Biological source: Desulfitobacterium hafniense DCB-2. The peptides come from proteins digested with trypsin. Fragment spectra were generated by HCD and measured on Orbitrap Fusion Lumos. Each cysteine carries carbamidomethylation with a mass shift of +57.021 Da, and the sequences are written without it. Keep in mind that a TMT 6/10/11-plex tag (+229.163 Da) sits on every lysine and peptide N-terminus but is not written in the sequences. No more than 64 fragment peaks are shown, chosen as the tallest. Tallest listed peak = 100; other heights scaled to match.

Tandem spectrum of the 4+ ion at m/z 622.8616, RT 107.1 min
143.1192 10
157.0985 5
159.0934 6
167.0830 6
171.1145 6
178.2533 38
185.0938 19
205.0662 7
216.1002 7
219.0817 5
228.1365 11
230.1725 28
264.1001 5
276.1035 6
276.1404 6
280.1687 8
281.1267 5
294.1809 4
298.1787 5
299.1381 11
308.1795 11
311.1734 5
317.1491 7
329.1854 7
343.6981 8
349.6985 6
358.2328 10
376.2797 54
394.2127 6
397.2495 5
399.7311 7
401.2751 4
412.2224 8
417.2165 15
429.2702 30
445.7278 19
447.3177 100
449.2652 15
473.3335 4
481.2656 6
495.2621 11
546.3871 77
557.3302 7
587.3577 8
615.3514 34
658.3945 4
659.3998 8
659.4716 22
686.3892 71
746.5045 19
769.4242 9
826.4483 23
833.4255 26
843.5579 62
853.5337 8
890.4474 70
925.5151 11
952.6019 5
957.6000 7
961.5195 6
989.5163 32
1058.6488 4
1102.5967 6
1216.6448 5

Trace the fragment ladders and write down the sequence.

The 4+ precursor at m/z 622.8616 corresponds to a neutral mass of 2487.417 Da.

y-ion series, C-terminus onward, starting at 19.018 (water plus a proton):
y1 376.2797: +357.2619 = K(+229.16)
y2 447.3177: +71.0380 = A
y3 546.3871: +99.0694 = V
y4 659.4716: +113.0845 = L/I
y5 746.5045: +87.0329 = S
y6 843.5579: +97.0534 = P
y7 957.6000: +114.0421 = N
y8 1058.6488: +101.0488 = T
Subtracting the last y ion from MH+: 1429.78 = a stretch of undetermined residues

Stepping through the b ions from the N-terminus, beginning from a proton (1.007):
b1 358.2328: +357.2255 = Q with the terminal +229.16
b2 429.2702: +71.0374 = A
b3 615.3514: +186.0812 = W
b4 686.3892: +71.0378 = A
b5 833.4255: +147.0363 = M(+15.99)
b6 890.4474: +57.0219 = G
b7 989.5163: +99.0689 = V
b8 1102.5967: +113.0804 = L/I
b ion 1216.6448: +114.0481 = possibly N, or G + G

Joining the ladders at b 1216.6448 and y 1058.6488: 214.14 = a gap that could be L/I + T

So far the sequence reads QAWAM(+15.99)GVL[114.0481 Da][214.14 Da]TNPSLVAK, with masses in place of the unread parts. I and L are not distinguished.

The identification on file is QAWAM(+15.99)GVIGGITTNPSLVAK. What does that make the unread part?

114.0481 = GG (calculated 114.043)
214.14 = IT (calculated 214.132)
Calculated mass 2487.393 Da; observed 2487.417 Da.

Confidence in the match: 99%
Marked peaks:
* 143.12 = internal IG-CO
* 157.10 = internal GV
* 159.09 = immonium W
* 167.08 = internal PS-H2O
* 171.11 = internal IG
* 185.09 = internal PS
* 205.07 = internal M(+15.99)G
* 216.10 = internal TN
* 219.08 = internal AM(+15.99)
* 228.14 = internal IGG
* 230.17 = intact tag
* 276.10 = internal AM(+15.99)G
* 280.17 = internal PSL-H2O
* 281.13 = internal NPS-H2O
* 298.18 = internal PSL
* 299.14 = internal NPS
* 317.15 = internal TTN
* 329.19 = internal GGIT
* 358.23 = b(1)
* 376.28 = y(1)
* 397.25 = internal PSLV
* 401.28 = a(2)
* 412.22 = internal NPSL
* 429.27 = b(2)
* 447.32 = y(2)
* 546.39 = y(3)
* 587.36 = a(3)
* 615.35 = b(3)
* 658.39 = a(4)
* 659.47 = y(4)
* 686.39 = b(4)
* 746.50 = y(5)
* 769.42 = b(5)-CH4SO
* 826.45 = b(6)-CH4SO
* 833.43 = b(5)
* 843.56 = y(6)
* 890.45 = b(6)
* 925.52 = b(7)-CH4SO
* 957.60 = y(7)
* 961.52 = a(7)
* 989.52 = b(7)
* 1058.65 = y(8)
* 1102.60 = b(8)
* 1216.64 = b(10)